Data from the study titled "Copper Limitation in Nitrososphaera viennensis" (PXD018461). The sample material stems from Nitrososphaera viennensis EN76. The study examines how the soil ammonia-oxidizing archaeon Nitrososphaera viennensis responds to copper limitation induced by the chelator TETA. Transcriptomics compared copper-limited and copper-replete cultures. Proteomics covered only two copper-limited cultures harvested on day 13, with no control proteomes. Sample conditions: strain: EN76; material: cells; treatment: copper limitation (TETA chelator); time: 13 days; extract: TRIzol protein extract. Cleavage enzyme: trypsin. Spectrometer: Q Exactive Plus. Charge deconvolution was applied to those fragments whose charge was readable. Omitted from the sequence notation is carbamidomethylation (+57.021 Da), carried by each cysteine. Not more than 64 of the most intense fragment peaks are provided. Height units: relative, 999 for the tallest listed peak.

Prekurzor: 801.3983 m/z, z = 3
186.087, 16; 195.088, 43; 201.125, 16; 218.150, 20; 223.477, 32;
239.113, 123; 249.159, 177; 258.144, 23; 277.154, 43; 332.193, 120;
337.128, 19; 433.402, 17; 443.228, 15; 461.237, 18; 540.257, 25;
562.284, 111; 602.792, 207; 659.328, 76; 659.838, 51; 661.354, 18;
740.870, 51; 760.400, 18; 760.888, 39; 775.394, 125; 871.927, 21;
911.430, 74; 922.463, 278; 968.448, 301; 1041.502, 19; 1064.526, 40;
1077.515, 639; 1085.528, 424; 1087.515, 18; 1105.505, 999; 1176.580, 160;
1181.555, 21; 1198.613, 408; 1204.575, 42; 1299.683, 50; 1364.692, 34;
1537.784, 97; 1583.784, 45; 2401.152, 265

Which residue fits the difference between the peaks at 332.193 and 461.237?
The interval measures 129.044 and matches glutamate (E), residue mass 129.043.

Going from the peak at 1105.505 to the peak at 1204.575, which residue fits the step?
The distance between the peaks is 99.070, which fits the residue mass of valine (V), 99.068.

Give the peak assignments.
186.087 (int GQ), 195.088 (int GH), 201.125 (int VT), 249.159 (a(2)+), 258.144 (y(2)-NH3+), 277.154 (b(2)+), 332.193 (y(3)+), 443.228 (y(4)-H2O+), 461.237 (y(4)+), 562.284 (y(5)+), 602.792 (b(10)++), 659.328 (b(11)++), 661.354 (y(6)+), 740.870 (b(12)++), 775.394 (y(7)+), 911.430 (b(7)+), 922.463 (y(8)+), 968.448 (b(8)+), 1064.526 (b(18)++), 1077.515 (a(9)+), 1085.528 (y(9)+), 1087.515 (b(9)-H2O+), 1105.505 (b(9)+), 1176.580 (a(10)+), 1198.613 (y(10)+), 1204.575 (b(10)+)

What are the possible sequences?
YLAERYDGHVLYFNVTEGQK
Confidence: 99%

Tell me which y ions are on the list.
y3, y4, y5, y6, y7, y8, y9 and y10.

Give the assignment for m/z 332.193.
m/z 332.193 is assigned as y(3)+, that is, the last 3 residues (GQK), charge 1+.

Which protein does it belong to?
Uncharacterized protein (NVIE_015410, A0A060HRF7), residues 55 to 74.